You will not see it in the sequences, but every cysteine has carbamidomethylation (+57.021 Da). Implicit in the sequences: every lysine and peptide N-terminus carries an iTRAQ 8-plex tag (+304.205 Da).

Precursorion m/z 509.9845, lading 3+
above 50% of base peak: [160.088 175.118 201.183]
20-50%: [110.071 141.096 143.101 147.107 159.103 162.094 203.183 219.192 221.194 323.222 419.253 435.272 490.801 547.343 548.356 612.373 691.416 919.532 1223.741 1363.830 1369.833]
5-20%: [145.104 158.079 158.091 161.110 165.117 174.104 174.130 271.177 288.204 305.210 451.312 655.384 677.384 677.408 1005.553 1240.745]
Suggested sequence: NKEIFLR
Assignment confidence: high
Chemical formula: C56[13C]14H118N18[15N]2O17
Mass error: -5.1 ppm
Bonds covered: 6 of 6
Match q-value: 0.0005
Marked peaks: 158.091 -> y1-NH3+; 175.118 -> y1+; 271.177 -> y2-NH3+; 288.204 -> y2+; 305.210 -> whole tag; 419.253 -> b1+; 435.272 -> y3+; 490.801 -> b3++; 547.343 -> b4++; 548.356 -> y4+; 612.373 -> b5-NH3++; 677.408 -> y5+; 1223.741 -> b5-NH3+; 1240.745 -> b5+

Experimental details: The sample was prepared from Mus musculus. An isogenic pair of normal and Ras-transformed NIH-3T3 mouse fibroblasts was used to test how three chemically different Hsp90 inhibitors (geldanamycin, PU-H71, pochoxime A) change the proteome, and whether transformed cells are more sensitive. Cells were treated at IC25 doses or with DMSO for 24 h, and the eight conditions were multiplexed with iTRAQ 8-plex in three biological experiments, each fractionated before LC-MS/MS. Sample details: material: cultured fibroblast cells; time: 24 h treatment; medium: DMEM with 10% fetal bovine serum; mixed in run: normal NIH-3T3 and Ras-transformed NIH-3T3 cells treated with vehicle (DMSO), geldanamycin, PU-H71 or pochoxime A. Proteolytic enzyme: trypsin. The data come from TripleTOF 5600.